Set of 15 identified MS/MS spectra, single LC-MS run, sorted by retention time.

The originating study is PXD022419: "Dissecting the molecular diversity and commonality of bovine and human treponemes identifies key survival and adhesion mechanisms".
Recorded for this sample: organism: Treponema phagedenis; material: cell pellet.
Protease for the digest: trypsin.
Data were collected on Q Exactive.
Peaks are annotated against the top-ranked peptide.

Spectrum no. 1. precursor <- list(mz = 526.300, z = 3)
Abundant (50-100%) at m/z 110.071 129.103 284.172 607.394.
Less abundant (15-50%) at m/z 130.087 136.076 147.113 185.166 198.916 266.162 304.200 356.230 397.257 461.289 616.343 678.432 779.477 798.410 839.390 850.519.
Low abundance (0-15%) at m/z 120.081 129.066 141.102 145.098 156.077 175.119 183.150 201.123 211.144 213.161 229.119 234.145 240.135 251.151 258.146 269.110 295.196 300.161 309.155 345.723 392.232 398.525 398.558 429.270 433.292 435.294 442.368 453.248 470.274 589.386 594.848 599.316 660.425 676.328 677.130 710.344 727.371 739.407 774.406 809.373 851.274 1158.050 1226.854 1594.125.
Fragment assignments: y_1 +K at 147.113, y_2 +H at 284.172, y_3 +I at 397.257, y_5 +PL at 607.394, y_5++ at 304.200, y_6 +A at 678.432, y_7 +T at 779.477, y_8 +A at 850.519, b_3 +KQV at 356.230, b_4 +N at 470.274, b_5 +E at 599.316, b_5++ at 300.161, b_6 +Q at 727.371, b_7 +A at 798.410, y_1-H2O at 129.103, y_1-NH3 at 130.087, y_2-H2O at 266.162, b_2-NH3 at 240.135, b_4-NH3 at 453.248, b_6-NH3 at 710.344, internal PL-CO at 183.150, internal PL at 211.144, internal IH at 251.151, internal PLIH at 461.289, imm H at 110.071
Possible identities:
1) KQVNEQATAPLIHK (prob. 99%)
PTMs: none | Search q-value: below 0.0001 | Measured neutral mass: 1575.878 Da | Order not shown by the fragments: K1-V3, P10-L11

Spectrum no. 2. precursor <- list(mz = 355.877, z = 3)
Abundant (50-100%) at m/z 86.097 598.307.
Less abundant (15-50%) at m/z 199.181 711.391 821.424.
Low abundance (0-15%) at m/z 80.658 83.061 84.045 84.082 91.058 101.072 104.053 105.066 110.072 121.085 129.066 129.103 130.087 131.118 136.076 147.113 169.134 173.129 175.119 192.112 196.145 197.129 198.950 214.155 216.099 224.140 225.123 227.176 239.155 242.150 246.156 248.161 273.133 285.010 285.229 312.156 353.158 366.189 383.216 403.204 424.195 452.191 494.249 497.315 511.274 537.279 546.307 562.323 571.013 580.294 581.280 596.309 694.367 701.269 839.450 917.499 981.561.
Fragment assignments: y_1 +R at 175.119, y_2 +A at 246.156, y_3 +H at 383.216, y_3++ at 192.112, y_4 +Q at 511.274, y_5 +S at 598.307, y_6 +I at 711.391, y_7 +Q at 839.450, b_2 +IL at 227.176, y_3-NH3 at 366.189, y_4-NH3 at 494.249, y_5-H2O at 580.294, y_5-NH3 at 581.280, y_6-NH3 at 694.367, a_2 at 199.181, internal LQ-CO at 214.155, internal SQ at 216.099, internal LQ at 242.150, internal SQH at 353.158, internal SQHA at 424.195, imm Q-NH3 at 84.045, imm L/I at 86.097, imm Q at 101.072, imm H at 110.072
Possible identities:
1) ILQISQHAR (prob. 99%)
PTMs: none | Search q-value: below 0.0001 | Measured neutral mass: 1064.609 Da | Order not shown by the fragments: none

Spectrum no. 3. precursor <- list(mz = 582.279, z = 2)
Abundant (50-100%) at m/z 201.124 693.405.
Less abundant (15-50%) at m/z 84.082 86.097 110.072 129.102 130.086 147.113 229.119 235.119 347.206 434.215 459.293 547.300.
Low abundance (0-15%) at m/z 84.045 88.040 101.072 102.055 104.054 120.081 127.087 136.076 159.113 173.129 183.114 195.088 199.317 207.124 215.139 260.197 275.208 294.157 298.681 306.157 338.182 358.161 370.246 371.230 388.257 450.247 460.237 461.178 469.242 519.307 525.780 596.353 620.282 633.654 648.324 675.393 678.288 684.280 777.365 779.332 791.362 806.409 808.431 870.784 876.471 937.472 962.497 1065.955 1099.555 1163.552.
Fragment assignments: y_1 +K at 147.113, b_2 +HG at 195.088, b_3 +V at 294.157, b_6 +M(ox)DQ at 684.280, y_1-H2O at 129.102, y_1-NH3 at 130.086, y_7-CH4SO at 806.409, y_9-CH4SO at 962.497, b_6-CH4SO at 620.282, parent at 1163.552, imm Q-NH3 at 84.045, imm K-NH3 at 84.082, imm D at 88.040, imm Q at 101.072, imm M at 104.054, imm H at 110.072, imm F at 120.081
Possible identities:
1) HGVM(ox)DQFSVK (prob. 90%)
PTMs: oxidation on M4 | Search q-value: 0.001 | Measured neutral mass: 1162.543 Da | Order not shown by the fragments: H1-G2, M4-Q6, F7-V9

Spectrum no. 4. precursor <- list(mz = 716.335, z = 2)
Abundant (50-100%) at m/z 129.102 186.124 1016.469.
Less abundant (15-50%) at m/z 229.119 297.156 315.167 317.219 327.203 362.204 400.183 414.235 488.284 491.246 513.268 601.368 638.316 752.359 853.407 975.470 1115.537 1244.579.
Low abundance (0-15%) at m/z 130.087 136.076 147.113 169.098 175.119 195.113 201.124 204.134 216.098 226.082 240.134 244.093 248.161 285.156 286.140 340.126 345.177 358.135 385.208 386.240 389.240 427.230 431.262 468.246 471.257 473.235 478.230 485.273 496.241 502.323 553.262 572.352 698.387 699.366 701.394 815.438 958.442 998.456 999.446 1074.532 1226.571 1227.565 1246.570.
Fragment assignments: y_1 +R at 175.119, y_5 at 572.352, y_6 +E at 701.394, y_7 +N at 815.438, y_8 +C(cam) at 975.470, y_9 +V at 1074.532, b_2 +EN at 244.093, b_3 +N at 358.135, y_8-NH3 at 958.442, b_2-H2O at 226.082, b_3-H2O at 340.126, a_2 at 216.098
Possible identities:
1) ENNVC(cam)NEGQIVR (prob. 90%)
PTMs: carbamidomethylation on C5 | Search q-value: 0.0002 | Measured neutral mass: 1430.655 Da | Order not shown by the fragments: E1-N2, G8-V11
Probably mixed in: GKEVYTNFENTK, 2+, precursor 715.35. Ions: y_1 at 147.113, b_2 at 186.124, y_2 at 248.161, b_3 at 315.167, y_3 at 362.204, b_4 at 414.235, y_4 at 491.246, y_5 at 638.316, y_6 at 752.359, y_7 at 853.407, y_8 at 1016.469, y_9 at 1115.537, y_10 at 1244.579

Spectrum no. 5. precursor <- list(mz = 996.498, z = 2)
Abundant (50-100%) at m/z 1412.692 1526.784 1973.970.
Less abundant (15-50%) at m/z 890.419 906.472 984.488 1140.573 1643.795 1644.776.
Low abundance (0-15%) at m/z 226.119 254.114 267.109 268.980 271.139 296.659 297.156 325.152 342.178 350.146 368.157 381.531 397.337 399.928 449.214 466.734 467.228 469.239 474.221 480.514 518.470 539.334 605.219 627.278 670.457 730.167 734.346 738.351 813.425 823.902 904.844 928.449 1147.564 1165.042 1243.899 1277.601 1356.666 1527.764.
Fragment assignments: y_7 at 734.346, y_9 +HL at 984.488, y_11 +GV at 1140.573, y_14 +GSQ at 1412.692, b_2 +EH at 267.109, b_3 +T at 368.157, b_4 +V at 467.228, b_3-H2O at 350.146, b_4-H2O at 449.214
Possible identities:
1) EHTVIGSQGVHLSGGETQR (prob. 90%)
PTMs: none | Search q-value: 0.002 | Measured neutral mass: 1990.981 Da | Order not shown by the fragments: E1-H2, G6-Q8, G9-V10, H11-L12, S13-R19

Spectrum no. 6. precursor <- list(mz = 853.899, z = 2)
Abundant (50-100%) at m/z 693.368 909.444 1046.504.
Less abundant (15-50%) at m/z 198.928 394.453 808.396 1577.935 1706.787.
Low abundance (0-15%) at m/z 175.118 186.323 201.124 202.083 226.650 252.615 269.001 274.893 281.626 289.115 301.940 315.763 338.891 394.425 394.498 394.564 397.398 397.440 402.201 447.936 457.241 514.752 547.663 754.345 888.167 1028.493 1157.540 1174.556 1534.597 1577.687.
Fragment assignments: y_1 +R at 175.118, y_6 at 693.368, y_7 +D at 808.396, y_8 +T at 909.444, y_9 +H at 1046.504, y_10 +Q at 1174.556, b_2 +IS at 201.124, b_4 +SN at 402.201, y_9-H2O at 1028.493, y_9-H2O++ at 514.752, y_10-NH3 at 1157.540, parent at 1706.787, internal SN at 202.083, internal SSN at 289.115
Possible identities:
1) ISSNMQHTDGNYALR (prob. 99%)
PTMs: none | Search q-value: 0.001 | Measured neutral mass: 1705.783 Da | Order not shown by the fragments: I1-S2, S3-N4, G10-L14

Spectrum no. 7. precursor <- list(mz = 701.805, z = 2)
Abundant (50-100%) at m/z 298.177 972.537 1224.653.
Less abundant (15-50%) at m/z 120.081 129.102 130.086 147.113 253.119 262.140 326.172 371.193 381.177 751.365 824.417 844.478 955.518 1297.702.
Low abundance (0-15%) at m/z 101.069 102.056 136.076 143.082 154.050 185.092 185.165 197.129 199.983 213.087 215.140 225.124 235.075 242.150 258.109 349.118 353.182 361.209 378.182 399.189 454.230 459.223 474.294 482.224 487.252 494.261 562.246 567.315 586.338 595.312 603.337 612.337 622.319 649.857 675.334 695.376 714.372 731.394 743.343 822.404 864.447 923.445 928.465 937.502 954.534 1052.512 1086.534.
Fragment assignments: y_1 +K at 147.113, y_5 at 562.246, y_6 +L at 675.334, y_7 +F at 822.404, y_8 +T at 923.445, b_2 +SM(ox) at 235.075, b_3 +N at 349.118, y_1-H2O at 129.102, y_1-NH3 at 130.086, imm E at 102.056, imm F at 120.081
Possible identities:
1) SM(ox)NMTFLDENGK (prob. 85%)
2) something unlisted (prob. 15%)
PTMs: oxidation on M2 | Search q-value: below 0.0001 | Measured neutral mass: 1401.595 Da | Order not shown by the fragments: S1-M2, D8-G11

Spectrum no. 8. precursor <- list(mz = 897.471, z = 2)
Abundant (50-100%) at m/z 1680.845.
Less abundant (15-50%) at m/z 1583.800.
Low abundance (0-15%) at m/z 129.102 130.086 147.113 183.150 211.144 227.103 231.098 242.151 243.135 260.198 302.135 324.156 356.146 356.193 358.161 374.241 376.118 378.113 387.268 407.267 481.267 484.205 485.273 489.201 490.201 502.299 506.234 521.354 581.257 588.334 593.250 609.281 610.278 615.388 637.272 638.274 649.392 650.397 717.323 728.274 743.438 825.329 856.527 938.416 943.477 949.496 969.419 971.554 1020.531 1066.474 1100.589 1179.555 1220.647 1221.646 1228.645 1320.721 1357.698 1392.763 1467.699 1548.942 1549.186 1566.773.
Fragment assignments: y_1 +K at 147.113, y_2 +L at 260.198, y_3 +N at 374.241, y_4 +Q at 502.299, y_5 +I at 615.388, y_6 +Q at 743.438, y_7 +L at 856.527, y_8 +D at 971.554, y_9 +E at 1100.589, y_10 +Q at 1228.645, y_11 +E at 1357.698, y_13 +PE at 1583.800, y_14 +P at 1680.845, b_2 +LP at 211.144, b_8 at 938.416, b_10 +LQ at 1179.555, y_1-H2O at 129.102, y_1-NH3 at 130.086, y_4-NH3 at 485.273, y_13-NH3 at 1566.773, a_2 at 183.150, internal PE at 227.103, internal LQ at 242.151, internal PPE at 324.156, internal PEE at 356.146, internal IQN at 356.193, internal EDL at 358.161, internal PEEQ at 484.205, internal PPEEQ at 581.257, internal PEEQED at 728.274
Possible identities:
1) LPPEEQEDLQIQNLK (prob. 99%)
PTMs: none | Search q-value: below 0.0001 | Measured neutral mass: 1792.927 Da | Order not shown by the fragments: P3-E4

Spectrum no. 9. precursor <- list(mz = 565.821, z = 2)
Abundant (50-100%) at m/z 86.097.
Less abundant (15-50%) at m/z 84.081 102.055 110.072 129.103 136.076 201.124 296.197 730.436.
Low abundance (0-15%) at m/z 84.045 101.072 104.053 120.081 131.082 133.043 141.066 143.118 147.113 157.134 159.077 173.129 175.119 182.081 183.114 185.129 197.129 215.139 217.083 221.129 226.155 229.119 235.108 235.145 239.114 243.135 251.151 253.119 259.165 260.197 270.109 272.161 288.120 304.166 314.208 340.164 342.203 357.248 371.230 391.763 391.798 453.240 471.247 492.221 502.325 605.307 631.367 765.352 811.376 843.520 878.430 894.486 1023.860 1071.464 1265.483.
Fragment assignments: y_1 +K at 147.113, y_2 +I at 260.197, y_4 +LE at 502.325, y_5 +E at 631.367, y_6 +V at 730.436, y_7 +I at 843.520, b_2 +AS at 159.077, b_3 +E at 288.120, y_1-H2O at 129.103, y_3-H2O at 371.230, b_2-H2O at 141.066, b_3-H2O at 270.109, a_2 at 131.082, internal EIV at 342.203, internal EIVE at 471.247, imm E-H2O at 84.045, imm K-NH3 at 84.081, imm L/I at 86.097, imm E at 102.055
Possible identities:
1) ASEIVELEIK (prob. 99%)
PTMs: none | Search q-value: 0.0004 | Measured neutral mass: 1129.627 Da | Order not shown by the fragments: A1-S2, L7-E8

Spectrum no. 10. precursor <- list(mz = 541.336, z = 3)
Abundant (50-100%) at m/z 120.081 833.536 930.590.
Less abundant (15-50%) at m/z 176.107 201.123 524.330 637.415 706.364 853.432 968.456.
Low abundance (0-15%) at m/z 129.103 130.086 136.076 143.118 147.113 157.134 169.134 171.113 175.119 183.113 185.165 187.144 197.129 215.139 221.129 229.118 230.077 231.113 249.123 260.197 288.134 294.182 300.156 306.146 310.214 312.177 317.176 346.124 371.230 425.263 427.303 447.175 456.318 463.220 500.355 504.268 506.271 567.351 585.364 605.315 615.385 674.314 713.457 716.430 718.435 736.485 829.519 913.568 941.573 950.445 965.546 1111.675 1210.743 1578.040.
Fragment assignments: y_1 +K at 147.113, y_2 +I at 260.197, y_4 +PV at 456.318, y_5 +E at 585.364, y_6 +K at 713.457, y_8 +DL at 941.573, y_10 +GL at 1111.675, y_11 +V at 1210.743, b_2 +AV at 171.113, y_1-H2O at 129.103, y_1-NH3 at 130.086, y_5-H2O at 567.351, a_2 at 143.118
Possible identities:
1) AVQLVGLDLKEPVIK (prob. 90%)
PTMs: none | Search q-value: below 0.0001 | Measured neutral mass: 1620.986 Da | Order not shown by the fragments: A1-V2, Q3-L4, G6-L7, D8-L9, P12-V13

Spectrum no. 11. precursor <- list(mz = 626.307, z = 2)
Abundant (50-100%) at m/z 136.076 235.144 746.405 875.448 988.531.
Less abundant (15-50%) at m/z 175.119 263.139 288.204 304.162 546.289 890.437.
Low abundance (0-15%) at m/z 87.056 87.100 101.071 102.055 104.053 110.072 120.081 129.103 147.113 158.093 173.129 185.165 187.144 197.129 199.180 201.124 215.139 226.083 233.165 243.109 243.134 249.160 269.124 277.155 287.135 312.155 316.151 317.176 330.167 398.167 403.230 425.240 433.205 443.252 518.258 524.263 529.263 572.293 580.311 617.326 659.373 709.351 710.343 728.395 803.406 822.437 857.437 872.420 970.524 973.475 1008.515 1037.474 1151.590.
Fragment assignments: y_1 +R at 175.119, y_2 +I at 288.204, y_3 +D at 403.230, y_4 +D at 518.258, y_5 +V at 617.326, y_6 +W at 803.406, y_7 +S at 890.437, y_8 +M(ox) at 1037.474, b_2 +TL at 215.139, y_1-NH3 at 158.093, y_7-H2O at 872.420, y_8-CH4SO at 973.475, b_2-H2O at 197.129, a_2 at 187.144, imm M at 104.053
Possible identities:
1) TLM(ox)SWVDDIR (prob. 90%)
PTMs: oxidation on M3 | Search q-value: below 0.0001 | Measured neutral mass: 1250.599 Da | Order not shown by the fragments: T1-L2
Probably mixed in: VYIESILEER, 2+, precursor 625.84. Ions: b_2 at 263.139, y_2 at 304.162, y_3 at 433.205, y_4 at 546.289, y_5 at 659.373, y_6 at 746.405, y_7 at 875.448, y_8 at 988.531, y_9 at 1151.590

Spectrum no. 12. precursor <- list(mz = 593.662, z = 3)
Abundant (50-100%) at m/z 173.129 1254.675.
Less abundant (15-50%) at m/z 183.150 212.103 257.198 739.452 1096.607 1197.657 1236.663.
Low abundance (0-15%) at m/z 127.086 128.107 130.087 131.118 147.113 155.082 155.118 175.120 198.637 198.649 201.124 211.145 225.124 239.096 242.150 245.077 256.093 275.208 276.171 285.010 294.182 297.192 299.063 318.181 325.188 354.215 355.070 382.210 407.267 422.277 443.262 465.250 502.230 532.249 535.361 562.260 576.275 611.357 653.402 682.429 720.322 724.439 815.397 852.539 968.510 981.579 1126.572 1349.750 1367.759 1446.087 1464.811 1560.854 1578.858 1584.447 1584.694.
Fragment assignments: y_1 +K at 147.113, y_2 +K at 275.208, y_3 +F at 422.277, y_4 +I at 535.361, y_5 +F at 682.429, y_6 +G at 739.452, y_7 +L at 852.539, y_8 +E at 981.579, y_9 +D at 1096.607, y_10 +T at 1197.657, y_11 +G at 1254.675, y_12 +L at 1367.759, y_13 +P at 1464.811, y_15 +GG at 1578.858, b_2 +TV at 201.124, y_1-NH3 at 130.087, y_2-H2O at 257.198, y_11-H2O at 1236.663, y_12-H2O at 1349.750, y_15-H2O at 1560.854, a_2 at 173.129, internal GP-CO at 127.086, internal GP at 155.082, internal PL-CO at 183.150, internal PL at 211.145, internal GGP at 212.103, internal DE at 245.077, internal FK at 276.171, internal LGF at 318.181, internal GGPL at 325.188, internal GFIF at 465.250
Possible identities:
1) TVGGPLGTDELGFIFKK (prob. 99%)
PTMs: none | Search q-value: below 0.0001 | Measured neutral mass: 1777.964 Da | Order not shown by the fragments: T1-V2

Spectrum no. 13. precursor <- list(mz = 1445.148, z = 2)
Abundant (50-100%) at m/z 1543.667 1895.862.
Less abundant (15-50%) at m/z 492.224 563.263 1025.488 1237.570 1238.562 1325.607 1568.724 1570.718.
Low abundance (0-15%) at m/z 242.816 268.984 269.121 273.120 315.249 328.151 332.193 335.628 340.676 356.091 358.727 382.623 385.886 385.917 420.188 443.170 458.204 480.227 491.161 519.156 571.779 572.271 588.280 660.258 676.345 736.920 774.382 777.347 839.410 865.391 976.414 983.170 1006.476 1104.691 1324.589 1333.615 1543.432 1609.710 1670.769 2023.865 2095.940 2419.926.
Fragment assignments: y_3 +ANK at 332.193, y_4 +C(cam) at 492.224, y_5 +A at 563.263, y_6 +L at 676.345, y_7 +Y at 839.410, y_8 +W at 1025.488, y_10 +PD at 1237.570, y_11 +S at 1324.589, y_13 +PF at 1568.724, y_16 +PET at 1895.862, y_18 +AE at 2095.940, b_9 at 865.391, b_5-H2O at 443.170, b_10-H2O at 976.414, internal GSQ at 273.120, internal PET at 328.151, internal GSQF at 420.188, internal PETPF at 572.271
Possible identities:
1) GMGSQFSVAEPETPFSPDWYLAC(cam)ANK (prob. 90%)
PTMs: carbamidomethylation on C23 | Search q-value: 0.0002 | Measured neutral mass: 2888.281 Da | Order not shown by the fragments: G1-V8, P11-T13, P14-F15, P17-D18, A24-K26

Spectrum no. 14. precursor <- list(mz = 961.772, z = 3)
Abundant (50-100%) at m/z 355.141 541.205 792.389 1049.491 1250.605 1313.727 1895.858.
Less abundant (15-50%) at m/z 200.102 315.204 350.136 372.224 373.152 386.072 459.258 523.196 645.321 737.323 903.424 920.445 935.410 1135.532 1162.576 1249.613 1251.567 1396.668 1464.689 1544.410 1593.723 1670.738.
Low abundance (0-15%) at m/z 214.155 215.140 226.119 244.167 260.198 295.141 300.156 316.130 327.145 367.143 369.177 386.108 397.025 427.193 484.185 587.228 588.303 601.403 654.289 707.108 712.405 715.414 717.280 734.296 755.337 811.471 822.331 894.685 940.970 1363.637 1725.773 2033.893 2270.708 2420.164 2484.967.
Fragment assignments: y_3 +PAK at 315.204, y_4 +G at 372.224, y_5 +S at 459.258, y_6 +E at 588.303, y_7 +G at 645.321, y_8 +F at 792.389, y_9 +Q at 920.445, y_10 +E at 1049.491, y_11 +I at 1162.576, y_12 +S at 1249.613, y_13 +F at 1396.668, y_15 +NC(cam) at 1670.738, y_17 +PQ at 1895.858, y_9-NH3 at 903.424, b_3-NH3 at 355.141, b_4-NH3 at 484.185, b_5-NH3 at 541.205, b_6-NH3 at 654.289, b_7-NH3 at 755.337, internal LT at 215.140, internal PQ at 226.119, internal EGL at 300.156, internal WE at 316.130, internal GWE at 373.152, internal SPQN at 427.193, internal PQNC(cam)FS at 734.296, y_12 iso1 at 1250.605
Possible identities:
1) QGWEGLTESPQNC(cam)FSIEQFGESGPAK (prob. 99%)
PTMs: carbamidomethylation on C13 | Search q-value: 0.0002 | Measured neutral mass: 2882.294 Da | Order not shown by the fragments: Q1-S9, P10-Q11, N12-C13, P24-K26
Probably mixed in: AQMETIDSLLEEMEER, 2+, precursor 962.44. Ions: b_2 at 200.102, y_6 at 822.331, y_7 at 935.410, y_9 at 1135.532, y_11 at 1363.637, y_12 at 1464.689, y_13 at 1593.723

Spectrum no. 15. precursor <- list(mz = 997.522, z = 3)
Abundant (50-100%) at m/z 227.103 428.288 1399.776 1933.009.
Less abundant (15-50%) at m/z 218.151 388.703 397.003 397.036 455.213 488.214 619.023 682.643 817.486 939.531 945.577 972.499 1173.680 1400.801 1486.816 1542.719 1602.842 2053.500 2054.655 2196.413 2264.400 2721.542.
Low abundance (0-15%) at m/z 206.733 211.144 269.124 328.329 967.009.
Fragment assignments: y_2 +AK at 218.151, y_4 +PI at 428.288, y_7 +FLE at 817.486, y_8 +K at 945.577, y_10 +LD at 1173.680, y_12 +PE at 1399.776, y_13 +S at 1486.816, y_17 at 1933.009, y_17++ at 967.009, internal PI at 211.144, internal PE at 227.103, internal PELD at 455.213, internal PEFN at 488.214
Possible identities:
1) VSAPEFNSLLSMLDSPELDKFLEPIAK (prob. 90%)
PTMs: none | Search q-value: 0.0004 | Measured neutral mass: 2989.544 Da | Order not shown by the fragments: V1-L10, S11-D14, P16-E17, L18-D19, F21-E23, P24-I25, A26-K27